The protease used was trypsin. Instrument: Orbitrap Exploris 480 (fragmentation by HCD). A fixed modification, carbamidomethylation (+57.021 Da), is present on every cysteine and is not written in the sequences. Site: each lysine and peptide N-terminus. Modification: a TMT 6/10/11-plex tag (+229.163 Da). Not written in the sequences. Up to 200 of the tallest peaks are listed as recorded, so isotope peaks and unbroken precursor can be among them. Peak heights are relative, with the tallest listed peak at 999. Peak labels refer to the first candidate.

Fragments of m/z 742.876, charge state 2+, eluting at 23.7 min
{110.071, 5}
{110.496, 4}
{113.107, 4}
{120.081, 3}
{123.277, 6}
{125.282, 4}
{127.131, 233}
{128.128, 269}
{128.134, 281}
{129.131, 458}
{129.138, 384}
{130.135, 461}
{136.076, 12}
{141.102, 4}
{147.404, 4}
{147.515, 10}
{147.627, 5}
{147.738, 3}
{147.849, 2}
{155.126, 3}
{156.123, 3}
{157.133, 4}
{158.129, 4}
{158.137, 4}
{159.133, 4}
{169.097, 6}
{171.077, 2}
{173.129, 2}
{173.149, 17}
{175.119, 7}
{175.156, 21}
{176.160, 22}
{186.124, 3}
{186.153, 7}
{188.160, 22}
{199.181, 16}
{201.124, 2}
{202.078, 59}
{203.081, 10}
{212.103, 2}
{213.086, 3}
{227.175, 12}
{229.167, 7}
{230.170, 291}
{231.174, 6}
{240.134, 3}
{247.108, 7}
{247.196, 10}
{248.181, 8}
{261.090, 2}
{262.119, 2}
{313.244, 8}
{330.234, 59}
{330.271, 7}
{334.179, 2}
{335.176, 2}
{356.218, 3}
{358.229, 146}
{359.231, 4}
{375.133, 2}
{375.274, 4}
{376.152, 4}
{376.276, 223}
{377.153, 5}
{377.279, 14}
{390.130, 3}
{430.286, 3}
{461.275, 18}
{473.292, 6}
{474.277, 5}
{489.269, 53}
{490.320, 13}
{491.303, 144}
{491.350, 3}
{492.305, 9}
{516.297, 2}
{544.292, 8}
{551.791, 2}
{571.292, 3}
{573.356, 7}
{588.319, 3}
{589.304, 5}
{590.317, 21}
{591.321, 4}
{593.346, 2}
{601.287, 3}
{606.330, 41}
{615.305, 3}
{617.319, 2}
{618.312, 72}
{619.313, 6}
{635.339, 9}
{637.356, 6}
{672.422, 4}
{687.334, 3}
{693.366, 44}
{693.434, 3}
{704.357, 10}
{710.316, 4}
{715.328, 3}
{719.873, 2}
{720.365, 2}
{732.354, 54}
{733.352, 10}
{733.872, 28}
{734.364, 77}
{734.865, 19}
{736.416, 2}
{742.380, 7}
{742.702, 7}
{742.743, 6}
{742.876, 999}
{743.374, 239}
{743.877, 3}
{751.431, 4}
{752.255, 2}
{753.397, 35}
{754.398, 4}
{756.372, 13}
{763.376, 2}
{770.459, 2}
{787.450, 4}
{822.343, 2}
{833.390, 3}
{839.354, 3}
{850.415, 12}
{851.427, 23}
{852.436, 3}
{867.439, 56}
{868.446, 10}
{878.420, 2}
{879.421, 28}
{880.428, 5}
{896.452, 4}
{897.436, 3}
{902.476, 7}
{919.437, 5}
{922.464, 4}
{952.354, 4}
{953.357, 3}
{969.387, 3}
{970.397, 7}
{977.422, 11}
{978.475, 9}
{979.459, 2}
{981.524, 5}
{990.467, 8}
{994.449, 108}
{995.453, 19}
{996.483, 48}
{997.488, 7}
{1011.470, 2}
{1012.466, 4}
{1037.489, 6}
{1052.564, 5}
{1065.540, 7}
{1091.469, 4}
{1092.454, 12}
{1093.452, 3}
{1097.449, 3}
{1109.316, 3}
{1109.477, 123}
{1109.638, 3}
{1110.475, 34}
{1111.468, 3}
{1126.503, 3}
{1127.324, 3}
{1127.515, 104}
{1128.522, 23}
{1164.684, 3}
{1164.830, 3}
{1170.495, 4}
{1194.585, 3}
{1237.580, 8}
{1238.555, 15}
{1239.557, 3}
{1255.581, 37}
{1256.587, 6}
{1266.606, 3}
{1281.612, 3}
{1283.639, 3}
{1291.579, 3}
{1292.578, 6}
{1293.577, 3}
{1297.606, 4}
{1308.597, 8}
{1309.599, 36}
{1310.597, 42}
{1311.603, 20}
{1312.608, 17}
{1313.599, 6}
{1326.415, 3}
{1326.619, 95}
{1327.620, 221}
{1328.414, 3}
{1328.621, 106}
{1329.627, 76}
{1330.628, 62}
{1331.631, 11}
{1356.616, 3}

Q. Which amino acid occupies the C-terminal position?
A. Lysine, written K.

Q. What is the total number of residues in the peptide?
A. A total of 8 residues.

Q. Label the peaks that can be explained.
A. y(1) +K (376.28), y(2) +D (491.30), y(3) +D (606.33), y(4) +F (753.40), y(5) +N (867.44), y(6) +E (996.48), y(7) +M (1127.52), b(1) +Q (358.23), b(2) +M (489.27), b(3) +E (618.31), b(4) +N (732.35), b(5) +F (879.42), b(6) +D (994.45), b(7) +D (1109.48), y(2)-H2O (473.29), y(2)-NH3 (474.28), y(3)-H2O (588.32), y(3)-NH3 (589.30), y(5)-NH3 (850.42), y(6)-H2O (978.48), y(6)-NH3 (979.46), b(3)-NH3 (601.29), b(4)-NH3 (715.33), b(6)-NH3 (977.42), b(7)-H2O (1091.47), b(7)-NH3 (1092.45), a(1) (330.23), a(2) (461.28), a(3) (590.32), a(4) (704.36), a(5) (851.43), precursor-H2O²⁺ (733.87), precursor-NH3²⁺ (734.36), precursor²⁺ (742.88), internal ME (261.09), internal NF (262.12), internal MEN (375.13), Imm-F (120.08), cleaved tag (230.17), reporter (127.13), reporter (128.13), reporter (128.13), reporter (129.13), reporter (129.14), reporter (130.14), cleaved tag iso1 (231.17), b(1) iso1 (359.23), y(1) iso1 (377.28), y(2) iso1 (492.31), a(3) iso1 (591.32), b(3) iso1 (619.31), b(4) iso1 (733.35), precursor-NH3²⁺ iso1 (734.87), precursor²⁺ iso1 (743.37), precursor²⁺ iso2 (743.88), y(4) iso1 (754.40), a(5) iso1 (852.44), y(5) iso1 (868.45), b(5) iso1 (880.43), b(6) iso1 (995.45), y(6) iso1 (997.49), b(7)-NH3 iso1 (1093.45), b(7) iso1 (1110.48), y(7) iso1 (1128.52)

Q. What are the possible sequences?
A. QMENFDDK - 99%